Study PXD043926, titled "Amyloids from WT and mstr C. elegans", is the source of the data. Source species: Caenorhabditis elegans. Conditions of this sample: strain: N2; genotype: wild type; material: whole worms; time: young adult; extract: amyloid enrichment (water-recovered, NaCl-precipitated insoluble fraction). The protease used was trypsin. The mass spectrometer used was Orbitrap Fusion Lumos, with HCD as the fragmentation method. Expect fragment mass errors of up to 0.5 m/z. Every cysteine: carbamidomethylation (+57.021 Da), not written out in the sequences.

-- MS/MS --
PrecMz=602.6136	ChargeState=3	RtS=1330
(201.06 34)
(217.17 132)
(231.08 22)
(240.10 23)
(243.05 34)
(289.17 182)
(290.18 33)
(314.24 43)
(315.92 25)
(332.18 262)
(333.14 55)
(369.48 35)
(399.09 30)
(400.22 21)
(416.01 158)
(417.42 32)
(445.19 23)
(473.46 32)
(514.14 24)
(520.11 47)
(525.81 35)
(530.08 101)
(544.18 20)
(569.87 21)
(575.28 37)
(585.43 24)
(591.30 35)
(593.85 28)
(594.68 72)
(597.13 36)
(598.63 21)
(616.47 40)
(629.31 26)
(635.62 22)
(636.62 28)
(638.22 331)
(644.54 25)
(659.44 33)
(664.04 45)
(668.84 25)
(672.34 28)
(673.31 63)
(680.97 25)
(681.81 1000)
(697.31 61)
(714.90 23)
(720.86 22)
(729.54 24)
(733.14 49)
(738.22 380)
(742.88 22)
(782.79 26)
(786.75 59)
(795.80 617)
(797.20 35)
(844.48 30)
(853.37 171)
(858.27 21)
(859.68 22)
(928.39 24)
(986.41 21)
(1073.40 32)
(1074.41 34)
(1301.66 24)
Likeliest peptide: TDDLSSELDAAQRDNR [very high]
PTMs: none | Monoisotopic mass: 1804.8187 Da | Precursor error: +0.1 ppm | Explained intensity: 68% | Backbone bonds with an ion: 9 of 15 | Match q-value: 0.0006 | Protein: Myosin-3 (myo-3, P12844) | Location: 1473-1488 | Measured neutral mass: 1804.819 Da | Order not fixed by the main ion series: S6-E7, A10-D14, N15-R16
Fragment matches:
217.17: b2
289.17: y2
314.24: b3-H2O
332.18: b3
416.01: y7++
445.19: b4
473.46: y8++
530.08: y9++
638.22: y11++
681.81: y12++
738.22: y13++
795.80: y14++
853.37: y15++